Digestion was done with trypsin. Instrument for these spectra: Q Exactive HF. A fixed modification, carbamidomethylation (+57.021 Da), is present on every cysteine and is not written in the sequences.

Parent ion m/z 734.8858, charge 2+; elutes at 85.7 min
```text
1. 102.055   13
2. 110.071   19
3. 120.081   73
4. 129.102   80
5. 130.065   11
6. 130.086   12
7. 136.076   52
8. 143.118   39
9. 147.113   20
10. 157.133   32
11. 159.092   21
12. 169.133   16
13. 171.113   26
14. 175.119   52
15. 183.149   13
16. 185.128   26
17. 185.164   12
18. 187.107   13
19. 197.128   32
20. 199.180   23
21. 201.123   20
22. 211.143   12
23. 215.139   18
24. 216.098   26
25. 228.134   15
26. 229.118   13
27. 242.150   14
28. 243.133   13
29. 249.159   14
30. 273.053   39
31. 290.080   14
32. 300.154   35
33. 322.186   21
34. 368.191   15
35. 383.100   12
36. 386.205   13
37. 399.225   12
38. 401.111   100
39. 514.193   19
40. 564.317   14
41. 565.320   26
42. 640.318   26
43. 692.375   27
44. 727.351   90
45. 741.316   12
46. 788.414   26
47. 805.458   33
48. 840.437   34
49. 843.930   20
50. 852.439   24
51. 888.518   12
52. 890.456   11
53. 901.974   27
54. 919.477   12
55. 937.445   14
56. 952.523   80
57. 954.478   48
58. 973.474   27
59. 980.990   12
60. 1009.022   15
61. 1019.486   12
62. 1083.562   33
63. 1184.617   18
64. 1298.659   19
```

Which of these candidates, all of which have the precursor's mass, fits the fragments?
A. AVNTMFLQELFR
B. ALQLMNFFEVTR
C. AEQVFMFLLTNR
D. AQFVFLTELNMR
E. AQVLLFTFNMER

Chosen: A (AVNTMFLQELFR).

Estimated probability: 99%
Interpreted peaks:
- 102.055: E immonium
- 120.081: F immonium
- 143.118: a2
- 171.113: b2
- 175.119: y1
- 322.186: y2
- 368.191: b4-H2O
- 386.205: b4
- 564.317: y4
- 692.375: y5
- 805.458: y6
- 952.523: y7
- 1083.562: y8
- 1184.617: y9
- 1298.659: y10